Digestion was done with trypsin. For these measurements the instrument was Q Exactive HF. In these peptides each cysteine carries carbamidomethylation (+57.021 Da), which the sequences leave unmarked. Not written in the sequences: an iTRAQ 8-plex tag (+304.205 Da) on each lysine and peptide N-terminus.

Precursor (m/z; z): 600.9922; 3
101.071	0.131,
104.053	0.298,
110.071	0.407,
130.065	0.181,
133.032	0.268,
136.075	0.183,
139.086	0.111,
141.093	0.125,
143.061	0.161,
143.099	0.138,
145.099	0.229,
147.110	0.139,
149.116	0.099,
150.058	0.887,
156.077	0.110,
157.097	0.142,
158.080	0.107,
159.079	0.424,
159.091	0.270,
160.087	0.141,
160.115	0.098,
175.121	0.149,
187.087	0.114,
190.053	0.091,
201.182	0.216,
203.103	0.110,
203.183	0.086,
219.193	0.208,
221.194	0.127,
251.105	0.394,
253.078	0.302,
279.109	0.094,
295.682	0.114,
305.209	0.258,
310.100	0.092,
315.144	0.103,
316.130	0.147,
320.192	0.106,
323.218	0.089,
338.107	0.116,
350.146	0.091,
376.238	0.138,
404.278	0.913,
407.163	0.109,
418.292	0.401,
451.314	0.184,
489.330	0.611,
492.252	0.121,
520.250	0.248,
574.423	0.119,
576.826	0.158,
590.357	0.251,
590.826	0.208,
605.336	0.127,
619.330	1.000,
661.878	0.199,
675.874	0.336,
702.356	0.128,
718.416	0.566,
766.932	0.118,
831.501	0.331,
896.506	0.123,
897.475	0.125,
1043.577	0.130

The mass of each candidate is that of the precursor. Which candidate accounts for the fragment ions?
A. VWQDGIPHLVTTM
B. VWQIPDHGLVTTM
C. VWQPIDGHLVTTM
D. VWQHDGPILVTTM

Answer: B (VWQIPDHGLVTTM).

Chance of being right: 99%
Annotation: 101.071: imm(Q); 104.053: imm(M); 110.071: imm(H); 150.058: y1; 159.091: imm(W); 203.103: int. TT; 251.105: y2; 305.209: whole tag; 315.144: int. WQ; 350.146: int. PDH; 404.278: b1; 407.163: int. PDHG; 520.250: int. PDHGL; 590.357: b2; 590.826: b7(2+); 619.330: b8(2+); 675.874: b9(2+); 718.416: b3; 766.932: b11-18(2+); 831.501: b4; 1043.577: b6